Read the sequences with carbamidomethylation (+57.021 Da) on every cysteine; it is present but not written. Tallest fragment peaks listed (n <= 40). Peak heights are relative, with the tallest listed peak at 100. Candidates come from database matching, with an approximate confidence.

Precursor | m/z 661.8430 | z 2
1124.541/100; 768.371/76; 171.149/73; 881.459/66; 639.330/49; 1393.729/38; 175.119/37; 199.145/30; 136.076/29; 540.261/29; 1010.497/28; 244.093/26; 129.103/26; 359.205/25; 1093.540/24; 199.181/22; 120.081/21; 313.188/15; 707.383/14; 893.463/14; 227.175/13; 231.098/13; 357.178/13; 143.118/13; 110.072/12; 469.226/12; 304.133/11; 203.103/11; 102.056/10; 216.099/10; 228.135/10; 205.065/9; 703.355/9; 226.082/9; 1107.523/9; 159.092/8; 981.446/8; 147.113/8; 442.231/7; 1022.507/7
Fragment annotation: 102.056 immonium E; 136.076 immonium Y; 171.149 a2; 175.119 y1; 199.145 b2; 216.099 internal-NE-CO; 226.082 internal-NE-H2O; 244.093 internal-NE; 313.188 b3; 357.178 internal-NEL; 442.231 b4; 469.226 y3; 540.261 y4; 639.330 y5; 768.371 y6; 881.459 y7; 1010.497 y8; 1107.523 y9-NH3; 1124.541 y9
Possible sequences:
* VVNELEVAYMR	99%
PTMs: none
Molecular formula: C58H95N15O18S
Mass error: +1.1 ppm
Intensity explained: 67%
Cleavages seen: 8 of 10
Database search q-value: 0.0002
Protein match: Syntaxin, putative (Tb09.211.3920, Q38DB7)
Taxon: Trypanosoma brucei
Measured neutral mass: 1321.671 Da
Stretches of unproven order: Y9-M10

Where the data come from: Organism of origin: Trypanosoma brucei. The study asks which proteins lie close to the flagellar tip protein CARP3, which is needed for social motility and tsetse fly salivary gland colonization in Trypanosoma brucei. Recorded for this sample: material: cells; time: bloodstream form. The sample was digested using trypsin. The measurements were made on Q Exactive. Multiply charged fragments may be listed at their singly charged m/z, since the data were charge-deconvoluted.